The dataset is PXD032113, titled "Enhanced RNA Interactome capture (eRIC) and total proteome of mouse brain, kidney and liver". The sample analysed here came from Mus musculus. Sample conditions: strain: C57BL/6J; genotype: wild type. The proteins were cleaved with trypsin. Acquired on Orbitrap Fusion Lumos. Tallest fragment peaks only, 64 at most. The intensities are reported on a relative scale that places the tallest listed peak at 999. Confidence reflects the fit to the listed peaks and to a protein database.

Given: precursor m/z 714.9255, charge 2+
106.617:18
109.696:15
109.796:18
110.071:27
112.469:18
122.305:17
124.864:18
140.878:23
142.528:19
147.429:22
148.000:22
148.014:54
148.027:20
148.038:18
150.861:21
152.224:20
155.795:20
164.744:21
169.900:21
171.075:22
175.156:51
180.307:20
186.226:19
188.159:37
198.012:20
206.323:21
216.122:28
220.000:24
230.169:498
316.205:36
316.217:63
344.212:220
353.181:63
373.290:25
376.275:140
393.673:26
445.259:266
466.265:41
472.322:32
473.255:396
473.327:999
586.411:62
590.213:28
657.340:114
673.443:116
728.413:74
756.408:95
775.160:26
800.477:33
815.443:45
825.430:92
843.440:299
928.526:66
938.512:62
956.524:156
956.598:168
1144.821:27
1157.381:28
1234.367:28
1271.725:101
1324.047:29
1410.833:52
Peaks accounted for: 376.275: y1 +K(tmt), 473.327: y2 +P, 586.411: y3 +I, 673.443: y4 +S, 956.598: y7 +PSV, 344.212: b1 +(tmt)-N, 473.255: b2 +E, 657.340: b4 +PS, 756.408: b5 +V, 843.440: b6 +S, 956.524: b7 +I, 825.430: b6-H2O, 938.512: b7-H2O, 316.217: a1, 445.259: a2, 728.413: a5, 815.443: a6, 928.526: a7, 230.169: whole tag
First choice: (tmt)-NEPSVSIPK(tmt) - very strong
Modifications: a TMT 6/10/11-plex tag on the N-terminus and a TMT 6/10/11-plex tag on K9
Molecular formula: C58[13C]8H111N13[15N]2O19
Calculated mass: 1427.8390 Da
Cleavages seen: 7 of 8
Protein's organism: Mus musculus
Measured neutral mass: 1427.836 Da